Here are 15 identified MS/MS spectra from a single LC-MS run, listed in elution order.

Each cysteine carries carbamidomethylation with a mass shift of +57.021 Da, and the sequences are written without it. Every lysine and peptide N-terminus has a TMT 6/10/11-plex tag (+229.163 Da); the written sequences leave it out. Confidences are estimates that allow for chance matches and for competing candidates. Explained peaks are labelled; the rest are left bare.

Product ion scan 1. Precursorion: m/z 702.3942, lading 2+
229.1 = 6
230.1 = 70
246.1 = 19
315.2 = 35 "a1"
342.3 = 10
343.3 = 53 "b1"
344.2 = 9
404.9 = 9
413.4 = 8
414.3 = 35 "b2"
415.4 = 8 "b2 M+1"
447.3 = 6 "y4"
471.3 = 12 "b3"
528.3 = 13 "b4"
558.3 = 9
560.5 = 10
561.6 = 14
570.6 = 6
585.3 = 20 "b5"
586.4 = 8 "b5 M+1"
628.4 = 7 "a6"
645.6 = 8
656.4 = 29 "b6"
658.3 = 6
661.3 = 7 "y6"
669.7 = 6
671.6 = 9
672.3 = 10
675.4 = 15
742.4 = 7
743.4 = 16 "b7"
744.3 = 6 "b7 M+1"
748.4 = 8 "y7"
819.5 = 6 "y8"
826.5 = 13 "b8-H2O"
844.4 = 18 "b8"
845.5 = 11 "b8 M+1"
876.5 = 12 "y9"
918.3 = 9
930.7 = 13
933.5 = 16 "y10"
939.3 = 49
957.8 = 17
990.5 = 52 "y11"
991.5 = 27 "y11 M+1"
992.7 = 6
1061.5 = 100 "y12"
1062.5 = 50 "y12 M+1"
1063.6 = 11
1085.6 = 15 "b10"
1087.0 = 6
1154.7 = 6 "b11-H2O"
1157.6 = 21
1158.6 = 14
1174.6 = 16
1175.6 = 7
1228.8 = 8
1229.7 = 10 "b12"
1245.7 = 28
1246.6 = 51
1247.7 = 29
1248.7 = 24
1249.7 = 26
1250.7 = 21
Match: IAGGGASTLQSGR 0.99
Organism: Pelagomonas calceolata

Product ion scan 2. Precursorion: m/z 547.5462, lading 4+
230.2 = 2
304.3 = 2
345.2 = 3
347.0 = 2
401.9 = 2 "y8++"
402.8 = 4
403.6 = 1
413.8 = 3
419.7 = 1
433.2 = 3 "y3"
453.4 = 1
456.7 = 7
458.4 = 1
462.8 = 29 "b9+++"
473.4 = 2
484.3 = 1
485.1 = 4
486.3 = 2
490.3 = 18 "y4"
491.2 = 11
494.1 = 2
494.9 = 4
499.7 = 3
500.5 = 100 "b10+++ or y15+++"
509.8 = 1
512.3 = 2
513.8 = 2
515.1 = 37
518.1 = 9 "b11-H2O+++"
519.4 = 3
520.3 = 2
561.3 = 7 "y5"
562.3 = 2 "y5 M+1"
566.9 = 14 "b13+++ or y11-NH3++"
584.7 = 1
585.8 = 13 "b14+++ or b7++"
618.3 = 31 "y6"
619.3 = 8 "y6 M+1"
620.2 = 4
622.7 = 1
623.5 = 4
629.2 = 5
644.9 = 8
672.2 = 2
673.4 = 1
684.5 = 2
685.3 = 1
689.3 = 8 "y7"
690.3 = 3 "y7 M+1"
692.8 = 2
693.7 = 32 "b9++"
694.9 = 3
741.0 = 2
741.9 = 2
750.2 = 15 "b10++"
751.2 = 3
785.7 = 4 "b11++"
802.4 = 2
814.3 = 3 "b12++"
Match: KTHAAAMSELAGAGEER 0.99
Organism: Pelagomonas calceolata

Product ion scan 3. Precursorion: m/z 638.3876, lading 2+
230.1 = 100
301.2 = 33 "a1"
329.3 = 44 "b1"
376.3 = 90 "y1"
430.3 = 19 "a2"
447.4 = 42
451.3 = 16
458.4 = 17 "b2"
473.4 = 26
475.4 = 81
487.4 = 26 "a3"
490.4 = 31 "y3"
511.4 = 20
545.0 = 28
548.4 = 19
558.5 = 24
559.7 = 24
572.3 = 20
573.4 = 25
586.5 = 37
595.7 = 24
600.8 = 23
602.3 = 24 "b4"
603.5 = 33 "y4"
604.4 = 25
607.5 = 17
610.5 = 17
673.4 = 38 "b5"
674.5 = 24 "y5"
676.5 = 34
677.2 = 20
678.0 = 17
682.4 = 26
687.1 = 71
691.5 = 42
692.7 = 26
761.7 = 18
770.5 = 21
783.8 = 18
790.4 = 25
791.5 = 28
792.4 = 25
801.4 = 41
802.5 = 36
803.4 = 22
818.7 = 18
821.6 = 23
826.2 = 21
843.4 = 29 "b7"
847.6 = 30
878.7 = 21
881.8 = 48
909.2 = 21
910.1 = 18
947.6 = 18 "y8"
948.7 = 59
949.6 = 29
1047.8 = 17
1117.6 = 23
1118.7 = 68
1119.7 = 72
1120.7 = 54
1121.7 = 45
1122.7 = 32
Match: VEGSALGGK 0.99
Organism: Pelagomonas calceolata

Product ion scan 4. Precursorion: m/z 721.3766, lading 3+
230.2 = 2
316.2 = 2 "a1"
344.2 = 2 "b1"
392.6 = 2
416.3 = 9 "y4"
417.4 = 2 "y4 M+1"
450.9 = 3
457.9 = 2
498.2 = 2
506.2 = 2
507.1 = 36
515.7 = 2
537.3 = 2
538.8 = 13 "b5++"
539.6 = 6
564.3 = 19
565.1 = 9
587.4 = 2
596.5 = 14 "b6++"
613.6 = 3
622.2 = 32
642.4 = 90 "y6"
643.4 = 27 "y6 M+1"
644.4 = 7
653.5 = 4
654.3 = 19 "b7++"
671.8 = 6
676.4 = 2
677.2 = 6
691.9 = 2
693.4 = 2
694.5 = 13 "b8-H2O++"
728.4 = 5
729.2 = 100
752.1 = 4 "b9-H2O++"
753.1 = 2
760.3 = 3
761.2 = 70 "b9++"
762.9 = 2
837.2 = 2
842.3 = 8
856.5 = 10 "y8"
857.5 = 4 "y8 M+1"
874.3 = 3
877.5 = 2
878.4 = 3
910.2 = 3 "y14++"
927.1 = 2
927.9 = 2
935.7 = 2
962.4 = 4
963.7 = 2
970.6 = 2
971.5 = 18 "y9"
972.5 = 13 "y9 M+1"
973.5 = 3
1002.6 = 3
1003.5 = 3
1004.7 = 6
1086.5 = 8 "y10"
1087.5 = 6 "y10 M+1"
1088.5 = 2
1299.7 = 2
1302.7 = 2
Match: NM[Oxidation]KLDDDVDPEAVAR 0.90

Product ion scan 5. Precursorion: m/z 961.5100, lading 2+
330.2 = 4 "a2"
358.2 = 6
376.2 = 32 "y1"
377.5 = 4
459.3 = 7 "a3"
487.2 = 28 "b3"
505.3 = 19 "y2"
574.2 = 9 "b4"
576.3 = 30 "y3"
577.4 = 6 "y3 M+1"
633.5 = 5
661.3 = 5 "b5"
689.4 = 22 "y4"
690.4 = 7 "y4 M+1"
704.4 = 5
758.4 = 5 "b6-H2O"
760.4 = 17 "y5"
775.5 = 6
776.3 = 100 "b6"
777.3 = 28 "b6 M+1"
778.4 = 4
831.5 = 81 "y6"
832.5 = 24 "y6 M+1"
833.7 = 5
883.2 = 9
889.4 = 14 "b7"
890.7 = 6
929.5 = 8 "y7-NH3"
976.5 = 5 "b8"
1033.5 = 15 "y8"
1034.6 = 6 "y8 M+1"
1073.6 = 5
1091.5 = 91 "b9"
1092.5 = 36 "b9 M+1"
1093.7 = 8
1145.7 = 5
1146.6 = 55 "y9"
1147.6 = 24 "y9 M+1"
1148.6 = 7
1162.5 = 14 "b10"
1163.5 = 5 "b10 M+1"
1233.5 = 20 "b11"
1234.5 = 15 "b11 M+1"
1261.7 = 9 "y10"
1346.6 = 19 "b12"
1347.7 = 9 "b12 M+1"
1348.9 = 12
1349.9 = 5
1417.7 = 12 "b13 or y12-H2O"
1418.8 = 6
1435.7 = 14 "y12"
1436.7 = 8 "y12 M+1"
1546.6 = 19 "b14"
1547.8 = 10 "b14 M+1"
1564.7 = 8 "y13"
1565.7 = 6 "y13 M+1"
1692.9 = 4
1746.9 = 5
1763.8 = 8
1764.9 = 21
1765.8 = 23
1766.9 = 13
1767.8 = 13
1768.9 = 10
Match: GAESSDLSDAALAEK 0.99

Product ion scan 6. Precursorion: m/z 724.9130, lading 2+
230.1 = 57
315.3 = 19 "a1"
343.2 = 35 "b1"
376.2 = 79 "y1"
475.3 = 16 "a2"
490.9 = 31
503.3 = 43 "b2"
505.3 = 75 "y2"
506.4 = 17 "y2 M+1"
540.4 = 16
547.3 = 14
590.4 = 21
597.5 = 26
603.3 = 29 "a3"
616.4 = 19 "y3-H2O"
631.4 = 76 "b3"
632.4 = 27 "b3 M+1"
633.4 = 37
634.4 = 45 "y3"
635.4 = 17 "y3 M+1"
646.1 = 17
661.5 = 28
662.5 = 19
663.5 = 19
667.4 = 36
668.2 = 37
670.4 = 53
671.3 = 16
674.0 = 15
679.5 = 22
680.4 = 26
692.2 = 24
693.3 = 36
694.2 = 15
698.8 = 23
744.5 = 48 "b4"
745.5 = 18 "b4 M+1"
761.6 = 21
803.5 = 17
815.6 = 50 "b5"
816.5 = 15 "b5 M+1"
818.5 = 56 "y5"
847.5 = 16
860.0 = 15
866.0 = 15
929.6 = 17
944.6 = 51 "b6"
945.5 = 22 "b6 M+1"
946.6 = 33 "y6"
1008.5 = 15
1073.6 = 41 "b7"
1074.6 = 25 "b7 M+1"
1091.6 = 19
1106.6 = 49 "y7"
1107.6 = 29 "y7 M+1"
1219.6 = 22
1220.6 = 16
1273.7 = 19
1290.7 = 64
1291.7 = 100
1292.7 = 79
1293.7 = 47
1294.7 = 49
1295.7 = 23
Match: LCQLAEEK 0.99
Organism: Pelagomonas calceolata

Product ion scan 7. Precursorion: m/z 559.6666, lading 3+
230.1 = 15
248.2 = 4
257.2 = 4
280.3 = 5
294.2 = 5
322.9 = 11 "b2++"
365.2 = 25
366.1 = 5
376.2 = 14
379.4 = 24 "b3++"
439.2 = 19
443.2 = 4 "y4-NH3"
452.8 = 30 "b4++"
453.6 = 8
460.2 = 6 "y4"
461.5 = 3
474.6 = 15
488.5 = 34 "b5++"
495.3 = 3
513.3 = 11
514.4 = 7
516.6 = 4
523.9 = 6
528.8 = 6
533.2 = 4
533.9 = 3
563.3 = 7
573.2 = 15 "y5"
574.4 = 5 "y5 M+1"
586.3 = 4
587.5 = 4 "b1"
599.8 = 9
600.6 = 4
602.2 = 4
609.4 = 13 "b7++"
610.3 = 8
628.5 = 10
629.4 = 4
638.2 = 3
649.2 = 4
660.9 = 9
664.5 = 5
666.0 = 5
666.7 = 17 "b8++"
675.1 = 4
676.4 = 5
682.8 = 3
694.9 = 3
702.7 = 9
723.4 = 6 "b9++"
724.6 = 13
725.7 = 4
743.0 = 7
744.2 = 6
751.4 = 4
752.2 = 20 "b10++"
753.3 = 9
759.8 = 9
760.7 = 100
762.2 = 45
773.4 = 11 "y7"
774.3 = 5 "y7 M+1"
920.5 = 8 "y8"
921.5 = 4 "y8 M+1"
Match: KGLFAEINNGR 0.99

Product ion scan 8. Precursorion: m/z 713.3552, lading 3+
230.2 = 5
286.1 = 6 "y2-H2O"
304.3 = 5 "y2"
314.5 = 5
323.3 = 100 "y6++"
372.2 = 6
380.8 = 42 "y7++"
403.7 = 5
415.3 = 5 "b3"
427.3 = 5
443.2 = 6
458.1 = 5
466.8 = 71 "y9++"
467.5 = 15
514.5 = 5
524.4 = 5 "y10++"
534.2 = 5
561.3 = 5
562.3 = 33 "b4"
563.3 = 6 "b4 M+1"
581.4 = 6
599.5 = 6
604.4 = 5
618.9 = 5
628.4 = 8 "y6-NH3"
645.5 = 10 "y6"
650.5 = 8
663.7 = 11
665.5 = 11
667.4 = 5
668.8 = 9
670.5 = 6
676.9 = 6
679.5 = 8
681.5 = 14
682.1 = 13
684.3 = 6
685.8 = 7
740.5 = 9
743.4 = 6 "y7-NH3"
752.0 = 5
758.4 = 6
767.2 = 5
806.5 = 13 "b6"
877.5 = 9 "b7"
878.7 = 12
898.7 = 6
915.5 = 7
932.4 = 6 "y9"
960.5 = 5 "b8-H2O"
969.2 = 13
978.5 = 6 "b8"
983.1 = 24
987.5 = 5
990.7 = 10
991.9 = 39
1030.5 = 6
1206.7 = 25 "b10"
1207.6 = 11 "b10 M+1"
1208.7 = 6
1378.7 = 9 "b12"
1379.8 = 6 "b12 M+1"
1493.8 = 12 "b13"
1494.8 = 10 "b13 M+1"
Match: GGAFMLATLDGDDGGARER 0.99
Organism: Pelagomonas calceolata

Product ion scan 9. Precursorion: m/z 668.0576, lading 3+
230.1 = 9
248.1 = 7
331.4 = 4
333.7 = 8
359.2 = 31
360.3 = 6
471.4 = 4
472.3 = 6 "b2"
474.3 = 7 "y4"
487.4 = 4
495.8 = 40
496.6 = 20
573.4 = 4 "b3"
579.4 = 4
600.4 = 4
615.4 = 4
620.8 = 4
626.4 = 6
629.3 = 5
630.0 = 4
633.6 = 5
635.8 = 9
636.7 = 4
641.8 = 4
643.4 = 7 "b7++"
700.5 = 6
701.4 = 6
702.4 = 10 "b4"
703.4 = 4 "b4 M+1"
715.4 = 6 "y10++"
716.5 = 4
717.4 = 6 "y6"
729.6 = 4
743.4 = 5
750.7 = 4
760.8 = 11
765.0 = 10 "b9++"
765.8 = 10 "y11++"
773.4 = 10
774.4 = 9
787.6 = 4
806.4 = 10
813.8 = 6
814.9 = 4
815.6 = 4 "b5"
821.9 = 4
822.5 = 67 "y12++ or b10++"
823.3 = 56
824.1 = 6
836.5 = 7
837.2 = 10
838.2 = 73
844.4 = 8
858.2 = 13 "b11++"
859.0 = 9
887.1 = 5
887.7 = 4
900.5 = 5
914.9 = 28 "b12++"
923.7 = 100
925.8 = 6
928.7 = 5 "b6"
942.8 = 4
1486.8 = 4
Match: ELTELLKNEDALR 0.99
Organism: Pelagomonas calceolata

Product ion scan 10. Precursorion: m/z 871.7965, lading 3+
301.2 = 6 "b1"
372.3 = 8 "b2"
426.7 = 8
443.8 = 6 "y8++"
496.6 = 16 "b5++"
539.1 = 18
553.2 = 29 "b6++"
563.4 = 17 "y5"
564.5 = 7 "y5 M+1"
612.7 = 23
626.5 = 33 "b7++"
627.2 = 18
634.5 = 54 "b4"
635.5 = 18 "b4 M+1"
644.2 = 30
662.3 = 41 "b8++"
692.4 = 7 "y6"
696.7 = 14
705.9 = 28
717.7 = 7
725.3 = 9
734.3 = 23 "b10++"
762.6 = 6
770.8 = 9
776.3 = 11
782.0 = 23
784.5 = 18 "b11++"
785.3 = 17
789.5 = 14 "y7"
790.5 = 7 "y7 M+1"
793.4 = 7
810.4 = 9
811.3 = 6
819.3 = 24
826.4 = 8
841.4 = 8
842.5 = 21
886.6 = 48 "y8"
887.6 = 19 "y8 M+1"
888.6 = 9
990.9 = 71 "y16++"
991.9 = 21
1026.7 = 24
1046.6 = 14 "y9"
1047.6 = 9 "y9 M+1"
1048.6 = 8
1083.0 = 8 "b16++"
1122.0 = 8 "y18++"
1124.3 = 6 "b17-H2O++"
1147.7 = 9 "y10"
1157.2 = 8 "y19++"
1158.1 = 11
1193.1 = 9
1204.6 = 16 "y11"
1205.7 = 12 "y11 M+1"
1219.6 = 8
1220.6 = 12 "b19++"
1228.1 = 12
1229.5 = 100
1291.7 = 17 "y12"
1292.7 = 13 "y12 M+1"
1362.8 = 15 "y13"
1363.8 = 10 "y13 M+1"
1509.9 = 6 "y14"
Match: AAFDKLFASGTCPPELTSSR 0.99

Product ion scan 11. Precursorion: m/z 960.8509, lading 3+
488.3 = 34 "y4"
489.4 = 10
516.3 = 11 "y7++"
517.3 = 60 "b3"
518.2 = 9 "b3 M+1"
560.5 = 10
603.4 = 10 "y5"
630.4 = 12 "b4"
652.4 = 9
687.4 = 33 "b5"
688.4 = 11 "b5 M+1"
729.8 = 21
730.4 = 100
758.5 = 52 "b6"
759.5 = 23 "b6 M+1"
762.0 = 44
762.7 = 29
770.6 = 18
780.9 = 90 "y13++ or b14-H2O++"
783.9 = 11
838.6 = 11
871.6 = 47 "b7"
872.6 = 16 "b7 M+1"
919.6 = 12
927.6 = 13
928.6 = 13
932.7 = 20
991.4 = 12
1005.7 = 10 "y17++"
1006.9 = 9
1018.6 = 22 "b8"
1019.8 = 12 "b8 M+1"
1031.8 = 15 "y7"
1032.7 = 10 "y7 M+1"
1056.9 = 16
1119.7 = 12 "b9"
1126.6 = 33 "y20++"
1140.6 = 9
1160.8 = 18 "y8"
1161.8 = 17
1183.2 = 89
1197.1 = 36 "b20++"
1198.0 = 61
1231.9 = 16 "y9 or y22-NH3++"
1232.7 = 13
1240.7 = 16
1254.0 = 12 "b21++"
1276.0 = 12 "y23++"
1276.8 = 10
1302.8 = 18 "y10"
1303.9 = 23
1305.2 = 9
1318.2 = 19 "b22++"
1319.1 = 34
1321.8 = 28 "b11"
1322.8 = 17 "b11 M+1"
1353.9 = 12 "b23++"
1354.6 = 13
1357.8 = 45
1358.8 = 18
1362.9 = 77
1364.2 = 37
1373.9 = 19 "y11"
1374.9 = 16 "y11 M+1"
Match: TADLGALFTSDSVAAAEAKDLEAR 0.99
Organism: Pelagomonas calceolata

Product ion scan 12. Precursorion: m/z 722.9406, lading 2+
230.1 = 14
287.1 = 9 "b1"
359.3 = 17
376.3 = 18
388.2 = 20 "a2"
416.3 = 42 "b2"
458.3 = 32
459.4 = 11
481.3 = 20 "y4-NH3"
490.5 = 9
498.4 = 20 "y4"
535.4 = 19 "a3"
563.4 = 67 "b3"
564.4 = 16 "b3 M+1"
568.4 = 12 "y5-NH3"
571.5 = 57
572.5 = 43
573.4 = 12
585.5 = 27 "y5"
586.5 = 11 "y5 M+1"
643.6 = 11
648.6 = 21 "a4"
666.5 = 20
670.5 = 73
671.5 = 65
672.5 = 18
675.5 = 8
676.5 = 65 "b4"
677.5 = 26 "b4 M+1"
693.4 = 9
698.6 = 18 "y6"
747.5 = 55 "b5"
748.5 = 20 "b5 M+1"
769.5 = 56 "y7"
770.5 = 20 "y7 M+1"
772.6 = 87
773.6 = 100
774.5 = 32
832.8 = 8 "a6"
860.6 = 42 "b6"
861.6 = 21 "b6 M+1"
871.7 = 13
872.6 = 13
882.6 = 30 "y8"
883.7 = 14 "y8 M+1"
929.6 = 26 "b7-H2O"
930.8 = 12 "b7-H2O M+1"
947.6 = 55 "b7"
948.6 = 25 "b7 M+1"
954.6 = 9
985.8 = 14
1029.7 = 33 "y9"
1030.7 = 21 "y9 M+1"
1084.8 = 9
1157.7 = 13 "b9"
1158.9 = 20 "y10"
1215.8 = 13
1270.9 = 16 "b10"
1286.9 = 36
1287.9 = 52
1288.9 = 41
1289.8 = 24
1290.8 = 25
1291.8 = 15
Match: GEFIALSPLLR 0.99
Organism: Pelagomonas calceolata

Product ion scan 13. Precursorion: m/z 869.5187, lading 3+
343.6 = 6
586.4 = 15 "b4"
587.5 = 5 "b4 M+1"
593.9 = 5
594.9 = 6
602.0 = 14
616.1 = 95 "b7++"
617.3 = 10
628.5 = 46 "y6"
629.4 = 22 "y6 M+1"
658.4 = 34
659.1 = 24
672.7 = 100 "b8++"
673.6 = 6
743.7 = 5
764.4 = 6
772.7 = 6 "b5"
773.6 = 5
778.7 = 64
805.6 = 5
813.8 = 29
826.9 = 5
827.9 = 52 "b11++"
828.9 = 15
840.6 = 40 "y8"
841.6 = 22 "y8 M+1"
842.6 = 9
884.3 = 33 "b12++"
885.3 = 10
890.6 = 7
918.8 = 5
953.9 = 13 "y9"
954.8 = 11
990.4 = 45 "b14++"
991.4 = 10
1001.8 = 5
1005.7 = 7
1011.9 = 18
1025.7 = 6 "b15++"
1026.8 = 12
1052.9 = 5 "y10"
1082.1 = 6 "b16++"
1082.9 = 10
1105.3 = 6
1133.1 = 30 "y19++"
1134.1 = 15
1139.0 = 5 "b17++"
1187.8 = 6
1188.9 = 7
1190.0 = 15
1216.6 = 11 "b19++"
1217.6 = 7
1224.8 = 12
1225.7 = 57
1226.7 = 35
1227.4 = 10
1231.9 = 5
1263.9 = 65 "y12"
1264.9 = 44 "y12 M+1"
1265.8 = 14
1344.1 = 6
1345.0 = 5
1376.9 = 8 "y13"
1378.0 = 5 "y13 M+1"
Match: IGGEWTKLPNVLPDAIIVGR 0.99
Organism: Pelagomonas calceolata

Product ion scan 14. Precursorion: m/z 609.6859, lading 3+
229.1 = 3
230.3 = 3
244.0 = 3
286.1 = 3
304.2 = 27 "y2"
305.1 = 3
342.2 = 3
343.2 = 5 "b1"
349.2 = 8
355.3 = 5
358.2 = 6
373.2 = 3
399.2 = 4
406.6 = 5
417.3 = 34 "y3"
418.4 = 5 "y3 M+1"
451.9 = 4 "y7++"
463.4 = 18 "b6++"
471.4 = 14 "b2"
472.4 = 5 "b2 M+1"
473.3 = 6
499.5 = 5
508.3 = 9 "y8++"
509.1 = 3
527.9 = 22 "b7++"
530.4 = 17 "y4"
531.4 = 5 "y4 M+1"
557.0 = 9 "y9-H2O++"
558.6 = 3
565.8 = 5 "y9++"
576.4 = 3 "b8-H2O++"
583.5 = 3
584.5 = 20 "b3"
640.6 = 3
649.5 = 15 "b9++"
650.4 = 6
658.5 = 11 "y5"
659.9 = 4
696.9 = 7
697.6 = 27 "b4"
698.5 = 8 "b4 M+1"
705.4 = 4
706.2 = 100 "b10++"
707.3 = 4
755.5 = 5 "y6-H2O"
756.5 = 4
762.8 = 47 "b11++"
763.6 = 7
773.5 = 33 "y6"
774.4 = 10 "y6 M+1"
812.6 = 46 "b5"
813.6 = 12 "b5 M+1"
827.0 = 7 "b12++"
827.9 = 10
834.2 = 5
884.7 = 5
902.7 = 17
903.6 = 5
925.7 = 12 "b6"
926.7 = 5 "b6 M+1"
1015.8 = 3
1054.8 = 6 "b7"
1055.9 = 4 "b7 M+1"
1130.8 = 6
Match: IQLLDLEDQLLER 0.99

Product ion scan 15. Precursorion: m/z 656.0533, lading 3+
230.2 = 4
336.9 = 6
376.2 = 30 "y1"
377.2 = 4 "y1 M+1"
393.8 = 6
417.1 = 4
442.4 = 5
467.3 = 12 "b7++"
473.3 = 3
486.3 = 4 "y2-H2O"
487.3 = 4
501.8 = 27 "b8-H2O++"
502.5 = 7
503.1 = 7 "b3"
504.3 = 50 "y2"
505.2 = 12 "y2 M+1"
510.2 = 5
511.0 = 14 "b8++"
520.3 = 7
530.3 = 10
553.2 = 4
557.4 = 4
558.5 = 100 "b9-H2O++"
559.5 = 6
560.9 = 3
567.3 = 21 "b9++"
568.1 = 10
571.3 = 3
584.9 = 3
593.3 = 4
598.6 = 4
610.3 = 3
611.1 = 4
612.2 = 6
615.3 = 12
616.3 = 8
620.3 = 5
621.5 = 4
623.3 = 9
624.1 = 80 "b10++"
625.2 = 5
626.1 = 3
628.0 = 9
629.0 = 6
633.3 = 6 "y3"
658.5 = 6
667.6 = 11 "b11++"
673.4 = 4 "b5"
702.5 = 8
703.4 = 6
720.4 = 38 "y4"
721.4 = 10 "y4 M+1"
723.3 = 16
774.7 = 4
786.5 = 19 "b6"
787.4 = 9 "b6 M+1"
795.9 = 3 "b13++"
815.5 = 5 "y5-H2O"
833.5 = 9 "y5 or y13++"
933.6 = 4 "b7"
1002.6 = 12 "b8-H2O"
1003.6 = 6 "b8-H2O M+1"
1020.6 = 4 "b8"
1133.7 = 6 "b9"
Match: AAMLGIFSLLSEQK 0.99

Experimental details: Sample source (organism): Pelagomonas calceolata. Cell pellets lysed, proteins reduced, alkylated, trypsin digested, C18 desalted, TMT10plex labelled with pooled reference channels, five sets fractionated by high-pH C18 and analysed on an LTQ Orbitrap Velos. Experimental condition: strain: CCMP1756; material: cells; medium: Aquil synthetic seawater; mixed conditions: iron replete, deplete and resupply at high and low light, day and night, plus pooled reference; fraction: 9. Digestion of the proteins employed trypsin. The mass spectrometer used was LTQ Orbitrap Velos, with CID as the fragmentation method. Fragment tolerance: 0.5 m/z.